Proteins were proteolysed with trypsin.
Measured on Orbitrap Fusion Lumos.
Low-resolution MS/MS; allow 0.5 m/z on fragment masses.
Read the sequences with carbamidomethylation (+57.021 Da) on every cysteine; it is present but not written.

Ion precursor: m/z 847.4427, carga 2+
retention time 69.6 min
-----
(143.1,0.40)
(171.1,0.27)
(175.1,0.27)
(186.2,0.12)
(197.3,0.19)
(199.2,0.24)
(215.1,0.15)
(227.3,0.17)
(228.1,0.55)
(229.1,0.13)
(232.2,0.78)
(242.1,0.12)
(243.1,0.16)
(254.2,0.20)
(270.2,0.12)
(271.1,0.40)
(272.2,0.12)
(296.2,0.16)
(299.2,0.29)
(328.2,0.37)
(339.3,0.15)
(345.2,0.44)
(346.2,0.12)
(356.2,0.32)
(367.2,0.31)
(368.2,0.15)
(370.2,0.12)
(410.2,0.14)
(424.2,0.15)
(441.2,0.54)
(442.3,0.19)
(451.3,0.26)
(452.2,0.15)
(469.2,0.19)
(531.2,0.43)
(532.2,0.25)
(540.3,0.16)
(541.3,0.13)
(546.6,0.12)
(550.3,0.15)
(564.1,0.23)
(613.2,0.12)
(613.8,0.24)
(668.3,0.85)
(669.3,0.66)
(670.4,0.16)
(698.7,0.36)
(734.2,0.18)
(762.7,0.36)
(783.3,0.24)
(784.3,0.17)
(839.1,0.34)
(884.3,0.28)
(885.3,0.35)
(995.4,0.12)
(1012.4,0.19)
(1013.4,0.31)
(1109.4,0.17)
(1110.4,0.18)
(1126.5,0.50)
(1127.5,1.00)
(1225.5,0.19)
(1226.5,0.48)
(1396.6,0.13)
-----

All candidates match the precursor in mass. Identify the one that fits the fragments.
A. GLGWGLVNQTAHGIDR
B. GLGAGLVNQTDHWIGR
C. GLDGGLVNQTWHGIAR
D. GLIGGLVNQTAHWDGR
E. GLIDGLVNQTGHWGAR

B (GLGAGLVNQTDHWIGR). Tally of matched b and y ions: 7 for A, 20 for B, 5 for C, 5 for D and 5 for E.

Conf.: firm
Peaks accounted for:
668.3,y5
232.2,y2
228.1,b3
441.2,a6
1126.5,y9
345.2,y3
531.2,y4
143.1,a2
328.2,a5 or y3-NH3
698.7,y12++
762.7,y14++
356.2,b5
299.2,b4
884.3,y7
175.1,y1
171.1,b2
451.3,b6-H2O
783.3,y6
1225.5,y10
1012.4,y8
469.2,b6
540.3,a7
550.3,b7-H2O
215.1,y2-NH3
995.4,y8-NH3
613.2,y10++